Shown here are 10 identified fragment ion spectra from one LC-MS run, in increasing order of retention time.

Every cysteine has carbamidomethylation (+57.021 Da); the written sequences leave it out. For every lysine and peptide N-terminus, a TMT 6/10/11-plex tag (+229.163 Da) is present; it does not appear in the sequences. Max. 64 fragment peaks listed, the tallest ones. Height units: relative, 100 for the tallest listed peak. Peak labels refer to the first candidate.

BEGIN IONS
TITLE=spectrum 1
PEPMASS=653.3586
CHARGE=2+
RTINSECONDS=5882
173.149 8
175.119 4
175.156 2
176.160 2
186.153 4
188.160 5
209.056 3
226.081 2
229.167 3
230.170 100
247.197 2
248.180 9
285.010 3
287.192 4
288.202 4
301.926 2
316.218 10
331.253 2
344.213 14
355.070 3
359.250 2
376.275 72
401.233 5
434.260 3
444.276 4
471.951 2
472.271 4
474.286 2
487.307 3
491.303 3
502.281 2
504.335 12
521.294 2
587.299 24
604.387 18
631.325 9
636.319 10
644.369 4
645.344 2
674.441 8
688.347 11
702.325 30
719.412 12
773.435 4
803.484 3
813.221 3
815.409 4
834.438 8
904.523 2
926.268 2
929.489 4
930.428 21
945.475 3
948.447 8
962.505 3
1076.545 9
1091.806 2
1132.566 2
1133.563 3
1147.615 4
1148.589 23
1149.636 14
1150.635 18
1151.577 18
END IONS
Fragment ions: whole tag 230.170, a1+ 316.218, b1+ 344.213, y1-NH3+ 359.250, y1+ 376.275, a2+ 444.276, b2+ 472.271, y2+ 491.303, b3+ 587.299, y3+ 604.387, b4+ 702.325, y4+ 719.412, b5+ 815.409, y5+ 834.438, b6+ 930.428, y6-NH3+ 945.475, y6+ 962.505
Interpretation: NQDDLDK [near certain, 99%]
Calculated monoisotopic mass: 1304.6978 Da | Share of listed intensity explained: 56% | Backbone bonds with an ion: 6 of 6 | Stretches of unproven order: none

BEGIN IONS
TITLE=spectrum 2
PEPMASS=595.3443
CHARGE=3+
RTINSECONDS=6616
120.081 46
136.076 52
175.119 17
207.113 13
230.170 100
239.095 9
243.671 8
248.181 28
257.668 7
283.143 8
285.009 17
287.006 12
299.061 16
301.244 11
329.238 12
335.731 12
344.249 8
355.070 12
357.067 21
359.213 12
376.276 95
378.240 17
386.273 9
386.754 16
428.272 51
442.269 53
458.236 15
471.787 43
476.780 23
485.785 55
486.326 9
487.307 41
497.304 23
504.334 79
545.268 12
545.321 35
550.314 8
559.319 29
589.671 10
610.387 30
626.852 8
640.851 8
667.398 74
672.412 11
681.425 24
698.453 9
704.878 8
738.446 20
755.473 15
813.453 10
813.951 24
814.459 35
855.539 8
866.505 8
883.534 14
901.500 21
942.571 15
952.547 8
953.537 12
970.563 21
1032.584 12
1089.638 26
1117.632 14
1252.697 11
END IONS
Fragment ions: immonium F 120.081, immonium Y 136.076, whole tag 230.170, b2++ 257.668, y1+ 376.276, b5++ 378.240, b1+ 386.273, b6++ 442.269, b7-H2O++ 476.780, b7++ 485.785, y2-H2O+ 486.326, y2-NH3+ 487.307, b2-NH3+ 497.304, y2+ 504.334, b8-H2O++ 550.314, b8++ 559.319, parent-NH3+++ 589.671, b3-NH3+ 610.387, y9-H2O++ 626.852, b9++ 640.851, y3+ 667.398, b4-NH3+ 681.425, b4+ 698.453, b10++ 704.878, b5-NH3+ 738.446, b5+ 755.473, y4+ 814.459, a6+ 855.539, b6-NH3+ 866.505, b6+ 883.534, y5+ 901.500, a7+ 942.571, b7-H2O+ 952.547, b7-NH3+ 953.537, b7+ 970.563, a8+ 1089.638, b8+ 1117.632, y9-H2O+ 1252.697
Interpretation: RQLAGQSFYQK [near certain, 99%]
Calculated monoisotopic mass: 1783.0146 Da | Share of listed intensity explained: 70% | Backbone bonds with an ion: 9 of 10 | Stretches of unproven order: L3-A4

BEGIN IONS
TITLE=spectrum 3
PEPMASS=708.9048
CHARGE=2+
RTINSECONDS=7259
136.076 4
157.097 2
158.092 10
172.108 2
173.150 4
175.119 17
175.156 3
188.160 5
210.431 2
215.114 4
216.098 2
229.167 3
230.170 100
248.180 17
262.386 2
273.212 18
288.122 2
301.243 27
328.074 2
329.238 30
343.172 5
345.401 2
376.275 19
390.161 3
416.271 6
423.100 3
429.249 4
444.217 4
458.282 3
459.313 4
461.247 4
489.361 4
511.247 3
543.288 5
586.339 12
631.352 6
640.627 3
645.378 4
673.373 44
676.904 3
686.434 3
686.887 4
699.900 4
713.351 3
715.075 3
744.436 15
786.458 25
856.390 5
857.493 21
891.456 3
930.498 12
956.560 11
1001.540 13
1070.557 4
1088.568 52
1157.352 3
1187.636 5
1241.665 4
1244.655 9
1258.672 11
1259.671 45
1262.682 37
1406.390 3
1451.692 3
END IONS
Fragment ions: y1-NH3+ 158.092, y1+ 175.119, y2-NH3+ 215.114, int(SAG) 216.098, whole tag 230.170, a1+ 301.243, b1+ 329.238, y4-NH3+ 343.172, b2+ 416.271, y5-NH3+ 444.217, a3+ 459.313, y5+ 461.247, y6-NH3+ 543.288, y7+ 631.352, a5+ 645.378, b5+ 673.373, parent-H2O++ 699.900, y8+ 744.436, b6+ 786.458, b7+ 857.493, y10+ 930.498, b8+ 956.560, y11+ 1001.540, y12-H2O+ 1070.557, y12+ 1088.568
Interpretation: VSAGEIAVTGAGR [near certain, 99%]
Calculated monoisotopic mass: 1415.7935 Da | Share of listed intensity explained: 62% | Backbone bonds with an ion: 8 of 12 | Stretches of unproven order: G4-E5, T9-G12

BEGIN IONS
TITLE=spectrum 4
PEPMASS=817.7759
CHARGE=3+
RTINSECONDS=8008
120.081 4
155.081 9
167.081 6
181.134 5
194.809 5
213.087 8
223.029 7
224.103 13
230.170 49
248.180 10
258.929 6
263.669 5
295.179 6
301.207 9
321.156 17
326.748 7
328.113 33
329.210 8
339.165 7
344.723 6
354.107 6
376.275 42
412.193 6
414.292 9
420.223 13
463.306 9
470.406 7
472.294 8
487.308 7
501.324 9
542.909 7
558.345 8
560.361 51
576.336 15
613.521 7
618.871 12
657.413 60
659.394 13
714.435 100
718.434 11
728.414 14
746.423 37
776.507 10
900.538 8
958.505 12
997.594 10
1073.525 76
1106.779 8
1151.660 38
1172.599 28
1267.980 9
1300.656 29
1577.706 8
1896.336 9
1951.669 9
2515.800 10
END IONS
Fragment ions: int(PG) 155.081, int(PD) 213.087, whole tag 230.170, b1+ 301.207, int(PDD) 328.113, y4++ 329.210, int(PGPS) 339.165, y1+ 376.275, b2+ 414.292, y2+ 463.306, b3+ 501.324, b4+ 558.345, y3+ 560.361, y10++ 576.336, y4+ 657.413, b5+ 659.394, y5+ 714.435, a6+ 718.434, b6-H2O+ 728.414, b6+ 746.423, y7+ 900.538, b8+ 958.505, y8+ 997.594, b9+ 1073.525, y10+ 1151.660, b10+ 1172.599, b11+ 1300.656
Interpretation: ALSGTSPDDVQPGPSVGPPSK [near certain, 99%]
Calculated monoisotopic mass: 2450.3059 Da | Share of listed intensity explained: 75% | Backbone bonds with an ion: 17 of 20 | Stretches of unproven order: P7-D8, P12-G13, S15-V16

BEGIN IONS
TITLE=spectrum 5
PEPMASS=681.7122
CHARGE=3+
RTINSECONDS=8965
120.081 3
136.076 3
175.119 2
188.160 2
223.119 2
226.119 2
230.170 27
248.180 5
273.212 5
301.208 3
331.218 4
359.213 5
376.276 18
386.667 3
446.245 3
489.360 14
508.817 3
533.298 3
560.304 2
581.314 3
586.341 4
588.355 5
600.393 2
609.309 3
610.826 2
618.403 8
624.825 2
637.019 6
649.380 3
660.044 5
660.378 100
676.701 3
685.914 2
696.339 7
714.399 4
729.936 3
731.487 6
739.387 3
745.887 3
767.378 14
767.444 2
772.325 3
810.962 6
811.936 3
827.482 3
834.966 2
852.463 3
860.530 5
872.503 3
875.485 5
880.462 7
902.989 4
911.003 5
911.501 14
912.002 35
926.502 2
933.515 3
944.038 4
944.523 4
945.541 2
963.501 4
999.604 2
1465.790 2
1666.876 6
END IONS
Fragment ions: immonium Y 136.076, whole tag 230.170, a1+ 331.218, b1+ 359.213, y1+ 376.276, b2+ 446.245, y2+ 489.360, y6++ 508.817, y11+++ 533.298, a3+ 581.314, y3-H2O+ 600.393, b3+ 609.309, y3+ 618.403, parent-CH4SO+++ 660.378, b4+ 696.339, y4+ 731.487, a5+ 739.387, b5+ 767.378, a6+ 852.463, y5+ 860.530, b6+ 880.462, b7-CH4SO+ 963.501, y6-NH3+ 999.604
Interpretation: ESYSALM(+15.99)RELELK [near certain, 99%]
Calculated monoisotopic mass: 2042.1124 Da | Share of listed intensity explained: 58% | Backbone bonds with an ion: 12 of 12 | Stretches of unproven order: none

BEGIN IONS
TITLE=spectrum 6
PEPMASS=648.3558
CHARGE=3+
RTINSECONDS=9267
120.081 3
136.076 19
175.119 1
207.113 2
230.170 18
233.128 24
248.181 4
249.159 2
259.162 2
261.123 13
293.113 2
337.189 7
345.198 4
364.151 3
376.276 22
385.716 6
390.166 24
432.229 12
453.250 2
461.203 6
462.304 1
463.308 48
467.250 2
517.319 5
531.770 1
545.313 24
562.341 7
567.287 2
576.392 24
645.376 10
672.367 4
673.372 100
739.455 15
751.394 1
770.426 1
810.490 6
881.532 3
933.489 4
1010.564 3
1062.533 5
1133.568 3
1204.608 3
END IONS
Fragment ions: immonium Y 136.076, whole tag 230.170, int(PY-CO) 233.128, int(PY) 261.123, int(YE) 293.113, b1+ 345.198, int(YEA) 364.151, y1+ 376.276, int(PYE) 390.166, b2+ 432.229, int(PYEA) 461.203, y2+ 463.308, a3+ 517.319, b3+ 545.313, y3+ 576.392, a4+ 645.376, b4+ 673.372, y4+ 739.455, b5+ 770.426, y5+ 810.490, y6+ 881.532, b6+ 933.489, y7+ 1010.564, b7+ 1062.533, b8+ 1133.568, b9+ 1204.608
Interpretation: DSLQPYEAAYLSK [near certain, 99%]
Calculated monoisotopic mass: 1942.0453 Da | Share of listed intensity explained: 89% | Backbone bonds with an ion: 12 of 12 | Stretches of unproven order: none

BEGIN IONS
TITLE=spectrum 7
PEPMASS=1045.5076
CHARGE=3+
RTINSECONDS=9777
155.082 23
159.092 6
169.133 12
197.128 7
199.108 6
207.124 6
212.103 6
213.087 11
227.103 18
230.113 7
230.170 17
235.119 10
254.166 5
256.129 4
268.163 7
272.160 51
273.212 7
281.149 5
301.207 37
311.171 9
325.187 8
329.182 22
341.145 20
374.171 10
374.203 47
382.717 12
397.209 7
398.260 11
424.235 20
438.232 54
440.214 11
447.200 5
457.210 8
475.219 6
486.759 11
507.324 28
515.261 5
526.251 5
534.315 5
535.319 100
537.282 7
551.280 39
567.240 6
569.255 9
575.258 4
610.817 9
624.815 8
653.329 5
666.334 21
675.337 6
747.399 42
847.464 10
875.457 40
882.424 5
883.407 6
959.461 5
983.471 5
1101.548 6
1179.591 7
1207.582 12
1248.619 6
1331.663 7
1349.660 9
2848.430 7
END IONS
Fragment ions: int(GP) 155.082, immonium W 159.092, int(PV-CO) 169.133, int(PV) 197.128, int(TP) 199.108, int(PH-CO) 207.124, int(GPG) 212.103, int(PD) 213.087, int(PE) 227.103, whole tag 230.170, int(PH) 235.119, b3++ 268.163, y3+ 272.160, a1+ 273.212, b1+ 301.207, y4-H2O+ 311.171, int(PVQ) 325.187, y4+ 329.182, int(PDQ) 341.145, int(PEF) 374.171, b5++ 374.203, b2+ 398.260, b6++ 438.232, int(PVQD) 440.214, int(PHPD) 447.200, int(PEFT) 475.219, b7++ 486.759, a3+ 507.324, y5+ 515.261, b3+ 535.319, b8++ 551.280, int(PDQPE) 567.240, int(PVQDE) 569.255, int(PHPDQ) 575.258, b9++ 624.815, b10-H2O++ 666.334, b10++ 675.337, b5+ 747.399, a6+ 847.464, b6+ 875.457, b15++ 959.461, b8+ 1101.548, b9+ 1248.619, b10-H2O+ 1331.663, b10+ 1349.660
Interpretation: APHPDQPEFTPVQDELEAM(+15.99)ELWGPGV [near certain, 99%]
Calculated monoisotopic mass: 3133.4906 Da | Share of listed intensity explained: 85% | Backbone bonds with an ion: 13 of 25 | Stretches of unproven order: P4-D5, P11-E15, L16-L21, P24-V26

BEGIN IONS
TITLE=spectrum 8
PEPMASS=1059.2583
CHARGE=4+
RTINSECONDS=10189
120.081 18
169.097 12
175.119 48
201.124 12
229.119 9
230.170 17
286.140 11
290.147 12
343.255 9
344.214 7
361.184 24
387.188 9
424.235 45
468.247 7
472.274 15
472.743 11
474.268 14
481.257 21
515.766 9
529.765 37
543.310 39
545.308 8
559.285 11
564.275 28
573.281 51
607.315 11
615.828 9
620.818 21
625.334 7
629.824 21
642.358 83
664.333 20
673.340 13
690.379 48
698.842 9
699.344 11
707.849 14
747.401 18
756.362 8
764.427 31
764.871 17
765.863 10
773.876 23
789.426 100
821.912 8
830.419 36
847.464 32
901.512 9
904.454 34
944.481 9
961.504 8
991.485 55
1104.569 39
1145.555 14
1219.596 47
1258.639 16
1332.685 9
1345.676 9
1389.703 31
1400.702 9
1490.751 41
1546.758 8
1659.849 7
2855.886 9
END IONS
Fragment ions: immonium F 120.081, int(PA) 169.097, y1+ 175.119, int(SL) 201.124, int(LD) 229.119, whole tag 230.170, int(GLD) 286.140, y2+ 290.147, b1+ 344.214, y3+ 361.184, int(TGLD) 387.188, int(PALAD) 468.247, b2+ 472.274, y4+ 474.268, b3+ 543.310, y5+ 545.308, y6-NH3+ 625.334, y6+ 642.358, b4+ 690.379, b5+ 747.401, y7+ 789.426, y8+ 904.454, b7-CH4SO+ 944.481, y9+ 991.485, y10+ 1104.569, b9-CH4SO+ 1145.555, y11+ 1219.596, b10-CH4SO+ 1258.639, y12+ 1332.685, b11-CH4SO+ 1345.676, y13+ 1389.703, y14+ 1490.751, b13-CH4SO+ 1546.758
Interpretation: NQAFGM(+15.99)NNSLSSNIFNGTDGSENVTGLDLSDFPALADR [very likely, 90%]
Calculated monoisotopic mass: 4232.9759 Da | Share of listed intensity explained: 60% | Backbone bonds with an ion: 19 of 37 | Stretches of unproven order: M6-V24

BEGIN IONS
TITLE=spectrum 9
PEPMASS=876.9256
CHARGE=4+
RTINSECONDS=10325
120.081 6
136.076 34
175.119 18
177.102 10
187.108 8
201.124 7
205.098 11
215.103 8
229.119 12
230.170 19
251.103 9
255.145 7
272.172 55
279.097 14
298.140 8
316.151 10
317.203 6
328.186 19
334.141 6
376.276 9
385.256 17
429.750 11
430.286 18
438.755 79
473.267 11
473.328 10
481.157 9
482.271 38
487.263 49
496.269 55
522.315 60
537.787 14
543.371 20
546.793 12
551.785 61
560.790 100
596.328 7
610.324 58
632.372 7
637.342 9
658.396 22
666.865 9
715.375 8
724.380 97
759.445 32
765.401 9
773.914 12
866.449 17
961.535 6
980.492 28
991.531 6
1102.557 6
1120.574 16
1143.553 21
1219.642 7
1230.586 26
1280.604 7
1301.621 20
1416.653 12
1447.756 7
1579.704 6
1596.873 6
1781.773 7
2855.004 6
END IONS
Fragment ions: immonium Y 136.076, y1+ 175.119, whole tag 230.170, y2-NH3+ 255.145, y2+ 272.172, int(SEV-H2O) 298.140, int(SEV) 316.151, b1+ 317.203, int(VLD) 328.186, y3+ 385.256, b2+ 430.286, int(SDYD) 481.157, y4+ 522.315, b3+ 543.371, y5+ 637.342, b4+ 658.396, y6+ 765.401, y7+ 866.449, y8+ 980.492, b7-CH4SO+ 991.531, b8-CH4SO+ 1120.574, y9+ 1143.553, b9-CH4SO+ 1219.642, y10+ 1230.586, y11+ 1301.621, y12+ 1416.653, b11-CH4SO+ 1447.756, y13+ 1579.704, y15+ 1781.773
Interpretation: SLIDM(+15.99)YSEVLDVLSDYDASYNTQDHLPR [near certain, 99%]
Calculated monoisotopic mass: 3503.6605 Da | Share of listed intensity explained: 39% | Backbone bonds with an ion: 18 of 27 | Stretches of unproven order: M5-L13, S14-D15

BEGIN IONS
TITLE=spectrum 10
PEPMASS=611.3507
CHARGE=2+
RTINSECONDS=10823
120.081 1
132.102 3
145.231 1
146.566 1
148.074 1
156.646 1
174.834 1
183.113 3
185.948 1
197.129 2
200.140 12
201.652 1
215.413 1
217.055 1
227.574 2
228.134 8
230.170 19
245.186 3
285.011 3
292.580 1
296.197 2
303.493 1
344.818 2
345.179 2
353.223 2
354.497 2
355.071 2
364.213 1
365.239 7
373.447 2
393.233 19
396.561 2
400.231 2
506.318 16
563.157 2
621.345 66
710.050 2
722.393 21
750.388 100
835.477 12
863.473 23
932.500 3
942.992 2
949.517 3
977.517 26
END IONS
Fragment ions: y1+ 132.102, int(IN-CO) 200.140, int(IN) 228.134, whole tag 230.170, y2+ 245.186, a1+ 365.239, b1+ 393.233, b2+ 506.318, b3+ 621.345, a4+ 722.393, b4+ 750.388, a5+ 835.477, b5+ 863.473, a6+ 949.517, b6+ 977.517
Interpretation: YLDEINLL [near certain, 99%]
Calculated monoisotopic mass: 1220.6855 Da | Share of listed intensity explained: 86% | Backbone bonds with an ion: 7 of 7 | Stretches of unproven order: none

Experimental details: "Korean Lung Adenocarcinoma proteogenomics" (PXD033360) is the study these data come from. The sample was obtained from Homo sapiens. The peptides result from digestion with trypsin. Spectra from Q Exactive, fragmentation method HCD.